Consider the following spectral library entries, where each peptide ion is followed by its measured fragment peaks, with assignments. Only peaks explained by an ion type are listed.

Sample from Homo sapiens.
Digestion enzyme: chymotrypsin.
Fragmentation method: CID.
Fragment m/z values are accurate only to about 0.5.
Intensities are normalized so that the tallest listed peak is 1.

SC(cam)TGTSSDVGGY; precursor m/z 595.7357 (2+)
586.60  1.00 "prec-H2O 2+"
684.34  0.35 "y7"
507.24  0.23 "b5"
895.37  0.19 "b9"
510.25  0.10 "y5"
296.17  0.10 "y3"
489.26  0.10 "b5-H2O"
576.26  0.08 "b6-H2O"
685.34  0.07 "y7 isotope"
796.43  0.07 "b8"
952.45  0.06 "b10"
508.20  0.06 "b5 isotope"
681.29  0.06 "b7"
1009.43  0.06 "b11"
395.25  0.05 "y4"
877.31  0.05 "b9-H2O"
182.08  0.05 "y1"
Probability: 0.99